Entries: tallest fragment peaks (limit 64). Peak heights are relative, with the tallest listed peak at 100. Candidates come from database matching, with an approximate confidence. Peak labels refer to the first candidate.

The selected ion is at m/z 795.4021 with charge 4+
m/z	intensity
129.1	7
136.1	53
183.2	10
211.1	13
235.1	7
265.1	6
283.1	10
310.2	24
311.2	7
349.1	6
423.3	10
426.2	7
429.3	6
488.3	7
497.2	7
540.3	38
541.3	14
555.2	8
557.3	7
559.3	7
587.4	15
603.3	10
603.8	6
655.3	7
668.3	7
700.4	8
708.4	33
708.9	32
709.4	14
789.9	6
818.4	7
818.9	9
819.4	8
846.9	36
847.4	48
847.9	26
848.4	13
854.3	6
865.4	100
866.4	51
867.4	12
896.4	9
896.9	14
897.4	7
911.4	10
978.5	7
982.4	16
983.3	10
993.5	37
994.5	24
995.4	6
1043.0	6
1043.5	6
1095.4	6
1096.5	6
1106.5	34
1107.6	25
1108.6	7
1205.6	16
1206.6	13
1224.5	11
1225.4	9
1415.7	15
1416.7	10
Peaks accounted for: 540.3: y5; 655.3: y6 +D; 865.4: y8 +PL; 993.5: y9 +K; 497.2: y9 2+; 1106.5: y10 +I; 1205.6: y11 +V; 603.3: y11 2+; 1415.7: y13 +PI; 708.4: y13 2+; 789.9: y14 2+ +Y; 818.9: y15 2+ +G; 847.4: y16 2+ +G; 896.9: y17 2+ +V; 1043.0: y19 2+ +EY; 426.2: b3 +YFD; 555.2: b4 +E; 668.3: b5 +L; 911.4: b7 +QD; 982.4: b8 +A; 1095.4: b9 +I; 1224.5: b10 +E; 283.1: a2; 136.1: imm(Y); 541.3: y5 isotope; 866.4: y8 isotope; 983.3: b8 isotope; 994.5: y9 isotope; 1107.6: y10 isotope; 1206.6: y11 isotope; 1225.4: b10 isotope; 1416.7: y13 isotope
Potential peptides:
- YFDELQDAIEYVGGYPIVIKPLDGNHGR	near certain, 99%
Elemental formula: C146H216N36O44
Precursor mass error: +0.7 ppm
Intensity explained: 66%
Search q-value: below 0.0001
Source protein: Cyanophycin synthetase (Tery_1965, Q113V7)
Residues: 242-269
Protein's organism: Trichodesmium erythraeum
Order taken from the database: Y1-D3, Q6-D7, P16-I17, P21-L22, G24-R28

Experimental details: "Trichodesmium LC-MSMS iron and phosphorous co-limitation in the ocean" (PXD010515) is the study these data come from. Sample from Trichodesmium erythraeum IMS101. The peptides result from digestion with trypsin. Recorded on Orbitrap Fusion. MS2 resolution: low (0.5 m/z tolerance).